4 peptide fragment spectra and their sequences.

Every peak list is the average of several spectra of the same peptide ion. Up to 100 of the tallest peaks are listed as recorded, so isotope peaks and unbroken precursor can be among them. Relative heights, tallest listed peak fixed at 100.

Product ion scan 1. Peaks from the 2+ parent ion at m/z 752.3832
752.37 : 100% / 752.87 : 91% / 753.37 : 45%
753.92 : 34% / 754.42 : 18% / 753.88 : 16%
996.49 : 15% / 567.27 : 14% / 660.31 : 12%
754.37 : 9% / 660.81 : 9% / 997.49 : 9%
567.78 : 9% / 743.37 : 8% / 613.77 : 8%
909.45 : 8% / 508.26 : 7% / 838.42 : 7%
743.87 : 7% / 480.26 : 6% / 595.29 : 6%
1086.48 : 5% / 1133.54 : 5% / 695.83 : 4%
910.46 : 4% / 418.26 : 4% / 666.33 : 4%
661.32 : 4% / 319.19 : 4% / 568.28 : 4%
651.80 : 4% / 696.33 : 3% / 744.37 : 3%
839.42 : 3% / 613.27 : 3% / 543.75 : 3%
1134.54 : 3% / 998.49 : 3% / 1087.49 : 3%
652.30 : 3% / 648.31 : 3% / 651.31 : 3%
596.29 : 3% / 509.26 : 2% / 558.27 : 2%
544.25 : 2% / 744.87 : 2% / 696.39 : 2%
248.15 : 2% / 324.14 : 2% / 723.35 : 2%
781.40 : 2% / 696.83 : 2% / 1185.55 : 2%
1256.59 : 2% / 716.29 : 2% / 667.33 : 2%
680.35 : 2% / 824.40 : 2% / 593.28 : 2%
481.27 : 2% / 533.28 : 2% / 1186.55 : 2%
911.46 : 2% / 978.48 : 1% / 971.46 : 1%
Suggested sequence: LAWHSAGTFDVATK - 99%
Calculated mass: 1502.7518 Da
Matched peaks: 248.15 y2 | 319.19 y3 | 324.14 internal WH | 418.26 y4 | 480.26 a4 | 481.27 a4 iso1 | 508.26 b4 | 509.26 b4 iso1 | 533.28 y5 | 543.75 b10²⁺ | 544.25 b10²⁺ iso1 | 558.27 y11-H2O²⁺ | 567.27 y11²⁺ | 567.78 y11²⁺ iso1 | 568.28 y11²⁺ iso2 | 593.28 b11²⁺ | 595.29 b5 | 596.29 b5 iso1 | 648.31 b6-H2O | 651.31 y12-H2O²⁺ | 651.80 y12-NH3²⁺ | 652.30 y12-NH3²⁺ iso1 | 660.31 y12²⁺ | 660.81 y12²⁺ iso1 | 661.32 y12²⁺ iso2 | 666.33 b6 | 667.33 b6 iso1 | 680.35 y6 | 695.83 y13²⁺ | 696.33 y13²⁺ iso1 | 696.83 y13²⁺ iso2 | 723.35 b7 | 743.37 p-H2O²⁺ | 743.87 p-H2O²⁺ iso1 | 744.37 p-H2O²⁺ iso2 | 744.87 p-H2O²⁺ iso3 | 752.37 p²⁺ | 752.87 p²⁺ iso1 | 753.37 p²⁺ iso2 | 753.88 p²⁺ iso3 | 781.40 y7 | 824.40 b8 | 838.42 y8 | 839.42 y8 iso1 | 909.45 y9 | 910.46 y9 iso1 | 911.46 y9 iso2 | 971.46 b9 | 978.48 y10-H2O | 996.49 y10 | 997.49 y10 iso1 | 998.49 y10 iso2 | 1086.48 b10 | 1087.49 b10 iso1 | 1133.54 y11 | 1134.54 y11 iso1 | 1185.55 b11 | 1186.55 b11 iso1 | 1256.59 b12

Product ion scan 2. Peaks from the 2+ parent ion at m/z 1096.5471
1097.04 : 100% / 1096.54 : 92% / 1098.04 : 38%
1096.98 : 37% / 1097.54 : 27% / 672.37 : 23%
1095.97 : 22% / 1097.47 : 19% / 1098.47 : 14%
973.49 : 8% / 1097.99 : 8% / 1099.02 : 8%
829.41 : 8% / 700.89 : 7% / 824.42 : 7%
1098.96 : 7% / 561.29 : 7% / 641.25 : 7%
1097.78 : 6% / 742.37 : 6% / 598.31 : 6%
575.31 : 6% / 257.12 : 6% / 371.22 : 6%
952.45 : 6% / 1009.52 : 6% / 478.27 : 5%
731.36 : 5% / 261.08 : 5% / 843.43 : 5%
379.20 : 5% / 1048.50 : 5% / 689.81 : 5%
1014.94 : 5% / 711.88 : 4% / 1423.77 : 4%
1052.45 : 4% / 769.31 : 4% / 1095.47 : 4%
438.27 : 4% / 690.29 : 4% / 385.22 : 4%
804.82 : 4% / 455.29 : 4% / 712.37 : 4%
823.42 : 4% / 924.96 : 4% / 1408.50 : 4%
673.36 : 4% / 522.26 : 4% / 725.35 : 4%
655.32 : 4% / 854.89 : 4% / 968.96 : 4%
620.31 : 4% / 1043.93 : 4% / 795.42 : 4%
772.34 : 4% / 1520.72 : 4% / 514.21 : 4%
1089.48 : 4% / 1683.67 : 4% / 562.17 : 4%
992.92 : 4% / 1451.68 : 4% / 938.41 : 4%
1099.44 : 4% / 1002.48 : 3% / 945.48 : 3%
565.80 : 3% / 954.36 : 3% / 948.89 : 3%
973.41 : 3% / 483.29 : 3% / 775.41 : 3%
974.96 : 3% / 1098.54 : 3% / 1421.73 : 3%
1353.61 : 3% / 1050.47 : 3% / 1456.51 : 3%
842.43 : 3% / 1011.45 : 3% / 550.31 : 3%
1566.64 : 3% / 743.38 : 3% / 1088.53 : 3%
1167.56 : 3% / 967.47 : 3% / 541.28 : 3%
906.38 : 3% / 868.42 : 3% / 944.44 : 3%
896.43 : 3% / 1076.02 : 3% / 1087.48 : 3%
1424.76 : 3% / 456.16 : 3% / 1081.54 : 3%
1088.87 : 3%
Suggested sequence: LAAGAVDGSVSVYDSQPPPSFK - 90%
Calculated mass: 2191.0797 Da
Matched peaks: 379.20 internal PPPS | 455.29 a6 | 478.27 y4 | 483.29 b6 | 575.31 y5 | 598.31 b7 | 655.32 b8 | 672.37 y6 | 673.36 y6 iso1 | 742.37 b9 | 743.38 b9 iso1 | 823.42 b10-H2O | 896.43 y17-NH3²⁺ | 968.96 y19²⁺ | 1002.48 y9 | 1009.52 b12-H2O | 1096.54 p²⁺ | 1097.04 p²⁺ iso1 | 1097.54 p²⁺ iso2 | 1098.04 p²⁺ iso3 | 1520.72 b16

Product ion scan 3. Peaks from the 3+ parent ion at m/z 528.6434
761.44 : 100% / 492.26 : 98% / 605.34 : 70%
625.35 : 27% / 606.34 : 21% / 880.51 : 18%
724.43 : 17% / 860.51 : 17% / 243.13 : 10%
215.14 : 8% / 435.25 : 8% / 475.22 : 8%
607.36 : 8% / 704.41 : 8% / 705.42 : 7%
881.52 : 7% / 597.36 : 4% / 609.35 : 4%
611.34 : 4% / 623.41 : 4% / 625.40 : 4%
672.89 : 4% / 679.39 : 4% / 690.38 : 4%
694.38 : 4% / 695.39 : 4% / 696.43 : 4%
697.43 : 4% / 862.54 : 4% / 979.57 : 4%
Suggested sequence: IETPIAVVGVIGPYR - 99%
Calculated mass: 1582.9083 Da
Matched peaks: 215.14 a2 | 243.13 b2 | 435.25 y3 | 475.22 y4-NH3 | 492.26 y4 | 597.36 a6 | 605.34 y5 | 606.34 y5 iso1 | 607.36 b6-H2O | 625.35 b6 | 696.43 a7 | 704.41 y6 | 705.42 y6 iso1 | 724.43 b7 | 761.44 y7 | 860.51 y8 | 862.54 b9-H2O | 880.51 b9 | 881.52 b9 iso1 | 979.57 b10

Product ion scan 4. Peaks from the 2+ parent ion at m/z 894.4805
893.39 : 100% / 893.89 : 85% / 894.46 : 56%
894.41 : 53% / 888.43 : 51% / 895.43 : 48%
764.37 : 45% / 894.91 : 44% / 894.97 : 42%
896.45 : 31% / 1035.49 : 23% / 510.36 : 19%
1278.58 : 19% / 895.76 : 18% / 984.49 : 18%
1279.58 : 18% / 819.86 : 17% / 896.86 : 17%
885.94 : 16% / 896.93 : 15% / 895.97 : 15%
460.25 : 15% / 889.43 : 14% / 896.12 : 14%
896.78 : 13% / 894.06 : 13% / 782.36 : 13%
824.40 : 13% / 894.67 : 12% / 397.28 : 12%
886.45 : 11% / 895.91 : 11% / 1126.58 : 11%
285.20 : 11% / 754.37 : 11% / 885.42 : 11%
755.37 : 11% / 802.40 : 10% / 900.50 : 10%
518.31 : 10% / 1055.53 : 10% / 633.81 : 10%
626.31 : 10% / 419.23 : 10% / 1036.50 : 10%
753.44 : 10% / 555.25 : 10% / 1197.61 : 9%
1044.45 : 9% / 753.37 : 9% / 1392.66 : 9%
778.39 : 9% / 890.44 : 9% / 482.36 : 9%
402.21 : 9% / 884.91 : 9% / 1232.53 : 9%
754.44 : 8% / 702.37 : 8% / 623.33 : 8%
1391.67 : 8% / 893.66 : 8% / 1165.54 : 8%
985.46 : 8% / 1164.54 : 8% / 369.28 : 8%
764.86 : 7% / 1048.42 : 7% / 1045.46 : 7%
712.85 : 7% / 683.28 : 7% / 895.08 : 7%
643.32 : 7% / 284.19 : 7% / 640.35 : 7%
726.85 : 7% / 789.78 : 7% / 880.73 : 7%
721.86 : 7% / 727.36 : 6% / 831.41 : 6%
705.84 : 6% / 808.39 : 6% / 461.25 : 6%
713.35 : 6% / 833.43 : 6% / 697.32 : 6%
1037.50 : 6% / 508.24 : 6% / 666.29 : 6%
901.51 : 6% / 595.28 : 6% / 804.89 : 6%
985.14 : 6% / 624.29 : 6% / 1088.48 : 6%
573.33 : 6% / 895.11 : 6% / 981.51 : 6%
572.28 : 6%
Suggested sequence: IAVILNEFGEEIGVER - 99%
Calculated mass: 1786.9465 Da
Matched peaks: 284.19 b3 | 369.28 a4 | 397.28 b4 | 460.25 y4 | 461.25 y4 iso1 | 482.36 a5 | 510.36 b5 | 573.33 y5 | 702.37 y6 | 753.44 b7 | 754.44 b7 iso1 | 802.40 y14²⁺ | 831.41 y7 | 888.43 y8 | 889.43 y8 iso1 | 890.44 y8 iso2 | 894.46 p²⁺ | 894.97 p²⁺ iso1 | 900.50 b8 | 901.51 b8 iso1 | 1035.49 y9 | 1036.50 y9 iso1 | 1037.50 y9 iso2 | 1164.54 y10 | 1165.54 y10 iso1 | 1197.61 b11-H2O | 1278.58 y11 | 1279.58 y11 iso1 | 1391.67 y12 | 1392.66 y12 iso1

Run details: The sample derives from Zea mays. The method of fragmentation was CID.